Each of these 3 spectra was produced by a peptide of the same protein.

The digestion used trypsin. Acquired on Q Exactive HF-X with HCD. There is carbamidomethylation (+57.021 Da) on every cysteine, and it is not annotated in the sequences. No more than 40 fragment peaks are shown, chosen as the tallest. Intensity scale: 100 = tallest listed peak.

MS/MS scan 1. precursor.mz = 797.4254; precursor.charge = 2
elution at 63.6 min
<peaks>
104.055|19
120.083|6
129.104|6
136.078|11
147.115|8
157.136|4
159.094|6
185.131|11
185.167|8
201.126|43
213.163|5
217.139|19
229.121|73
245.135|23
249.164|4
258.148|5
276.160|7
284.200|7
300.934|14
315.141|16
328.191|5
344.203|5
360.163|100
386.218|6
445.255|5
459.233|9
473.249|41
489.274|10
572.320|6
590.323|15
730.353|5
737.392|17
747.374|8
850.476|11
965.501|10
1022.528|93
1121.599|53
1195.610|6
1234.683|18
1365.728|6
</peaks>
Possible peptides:
1) DIMLVGDIFTNVEK, almost certain, 99%
Peak labels:
b3	360.163
y9	1022.528
b2	229.121
y10	1121.599
a2	201.126
b4	473.249
internal IM	245.135
imm M	104.055
internal IM-28	217.139
y11	1234.683
y6	737.392
y5	590.323
y7	850.476
y4	489.274
y8	965.501
y1	147.115
internal LV-28	185.167
y2	276.160
b5	572.320
y1-18	129.104
y12	1365.728
imm F	120.083
internal LV	213.163
internal MLV	344.203
y2-18	258.148
a4	445.255

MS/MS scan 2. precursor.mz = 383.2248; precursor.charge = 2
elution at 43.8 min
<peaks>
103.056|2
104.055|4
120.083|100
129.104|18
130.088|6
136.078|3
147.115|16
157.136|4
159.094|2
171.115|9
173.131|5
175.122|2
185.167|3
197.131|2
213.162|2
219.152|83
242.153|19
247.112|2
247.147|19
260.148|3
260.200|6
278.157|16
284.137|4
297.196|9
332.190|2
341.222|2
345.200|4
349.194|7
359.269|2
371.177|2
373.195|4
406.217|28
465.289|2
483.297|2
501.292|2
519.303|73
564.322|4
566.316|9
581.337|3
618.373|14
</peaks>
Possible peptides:
1) FVIGAMK, almost certain, 99%
Peak labels:
imm F	120.083
a2	219.152
y5	519.303
y4	406.217
internal IGA	242.153
b2	247.147
y1-18	129.104
y1	147.115
y2	278.157
y6	618.373
internal IG	171.115
y3	349.194
y1-17	130.088
imm M	104.055
internal IGAM	373.195
internal VI-28	185.167
y2-18	260.148
internal VIGA	341.222
internal VI	213.162

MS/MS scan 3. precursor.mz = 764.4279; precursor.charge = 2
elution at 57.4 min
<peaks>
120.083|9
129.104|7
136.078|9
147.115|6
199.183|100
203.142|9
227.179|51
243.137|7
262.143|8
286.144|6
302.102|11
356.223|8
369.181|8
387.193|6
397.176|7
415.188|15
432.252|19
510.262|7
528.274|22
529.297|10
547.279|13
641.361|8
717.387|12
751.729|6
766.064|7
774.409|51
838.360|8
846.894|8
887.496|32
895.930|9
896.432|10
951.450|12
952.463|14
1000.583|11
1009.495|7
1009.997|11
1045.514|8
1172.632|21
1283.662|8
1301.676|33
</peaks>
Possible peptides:
1) IIEGDILGGIDGLDK, almost certain, 99%
Peak labels:
a2	199.183
y8	774.409
b2	227.179
y13	1301.676
y9	887.496
b5	528.274
y12	1172.632
y4	432.252
internal IEGD	415.188
y5	547.279
y7	717.387
internal EGD	302.102
y10	1000.583
b6	641.361
b3	356.223
y13-18	1283.662
y2	262.143
y1-18	129.104
internal IE	243.137
b5-18	510.262
y1	147.115
internal GDI	286.144

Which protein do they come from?
DRTGG domain-containing protein (CKN69_12340, A0A2R8A1G5, Carnobacterium divergens).

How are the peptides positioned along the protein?
IIEGDILGGIDGLDK (80-94), FVIGAMK (99-105), DIMLVGDIFTNVEK (187-200).

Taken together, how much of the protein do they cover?
They cover 36 of 443 residues (8%).